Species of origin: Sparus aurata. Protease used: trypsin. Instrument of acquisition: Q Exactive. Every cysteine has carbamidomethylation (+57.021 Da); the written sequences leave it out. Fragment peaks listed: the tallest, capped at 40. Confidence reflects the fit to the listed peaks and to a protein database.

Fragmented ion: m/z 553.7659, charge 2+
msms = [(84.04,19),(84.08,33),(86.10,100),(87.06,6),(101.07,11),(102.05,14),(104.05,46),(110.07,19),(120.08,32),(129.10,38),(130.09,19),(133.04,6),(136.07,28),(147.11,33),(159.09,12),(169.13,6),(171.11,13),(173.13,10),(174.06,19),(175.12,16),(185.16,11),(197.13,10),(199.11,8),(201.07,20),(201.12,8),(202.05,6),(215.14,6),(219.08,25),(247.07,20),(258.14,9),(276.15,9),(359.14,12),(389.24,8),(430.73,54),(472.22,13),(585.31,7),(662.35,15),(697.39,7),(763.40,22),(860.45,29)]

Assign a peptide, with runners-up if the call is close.
MDPTCIIEK
ID confidence: very high

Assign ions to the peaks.
y1: 147.11
y2: 276.15
y3: 389.24
y5: 662.35
y6: 763.40
y7: 860.45
y7(2+): 430.73
b2: 247.07
y1-H2O: 129.10
y1-NH3: 130.09
y2-H2O: 258.14
a2: 219.08
int(PT-CO): 171.11
int(PT): 199.11
int(PTC): 359.14
int(PTCI): 472.22
int(PTCII): 585.31
Imm-E-H2O: 84.04
Imm-K-NH3: 84.08
Imm-L/I: 86.10
Imm-E: 102.05
Imm-M: 104.05
Imm-C(cam): 133.04

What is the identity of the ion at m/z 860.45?
m/z 860.45 corresponds to y7, i.e. the last 7 residues (PTCIIEK), charge 1+.

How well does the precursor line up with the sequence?
Computed m/z 553.7647, giving +2.2 ppm error.

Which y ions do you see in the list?
y1, y2, y3, y5, y6 and y7.

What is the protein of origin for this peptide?
Serine protease (A0A671UG54), residues 458 to 466 (other genes whose proteins hold it: 2).